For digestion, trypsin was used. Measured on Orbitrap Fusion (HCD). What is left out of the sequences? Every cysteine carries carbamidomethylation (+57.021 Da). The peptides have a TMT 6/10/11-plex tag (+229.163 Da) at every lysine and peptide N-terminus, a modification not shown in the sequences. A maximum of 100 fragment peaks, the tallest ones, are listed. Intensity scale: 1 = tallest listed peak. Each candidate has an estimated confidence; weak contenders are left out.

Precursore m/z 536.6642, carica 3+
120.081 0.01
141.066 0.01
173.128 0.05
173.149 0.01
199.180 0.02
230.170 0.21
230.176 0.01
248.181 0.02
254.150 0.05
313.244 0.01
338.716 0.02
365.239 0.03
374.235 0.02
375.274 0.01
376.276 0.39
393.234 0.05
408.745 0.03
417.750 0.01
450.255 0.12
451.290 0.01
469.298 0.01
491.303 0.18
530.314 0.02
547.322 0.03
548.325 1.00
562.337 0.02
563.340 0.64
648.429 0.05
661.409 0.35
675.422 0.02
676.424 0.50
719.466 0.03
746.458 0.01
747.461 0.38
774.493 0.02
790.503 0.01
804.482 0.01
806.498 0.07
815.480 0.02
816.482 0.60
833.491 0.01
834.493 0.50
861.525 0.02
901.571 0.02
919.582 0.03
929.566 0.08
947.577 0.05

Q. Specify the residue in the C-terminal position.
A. It is lysine (K).

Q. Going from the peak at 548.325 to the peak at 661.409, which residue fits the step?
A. The gap amounts to 113.084; the matching residue is leucine or isoleucine (L/I) at residue mass 113.084.

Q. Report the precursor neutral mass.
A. Mass (neutral) 1606.971 Da, computed as (m/z − 1.00728) × 3.

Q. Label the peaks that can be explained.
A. 230.170 -> intact tag, 365.239 -> a1+, 376.276 -> y1+, 393.234 -> b1+, 450.255 -> b2+, 491.303 -> y2+, 530.314 -> y3-H2O+, 548.325 -> y3+, 563.340 -> b3+, 648.429 -> a4+, 661.409 -> y4+, 676.424 -> b4+, 719.466 -> a5+, 747.461 -> b5+, 774.493 -> y5+, 806.498 -> a6+, 816.482 -> b6-H2O+, 834.493 -> b6+, 861.525 -> y6+, 919.582 -> a7+, 929.566 -> b7-H2O+, 947.577 -> b7+

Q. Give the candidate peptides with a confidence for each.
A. YGLLASILGDK
Match probability: 99%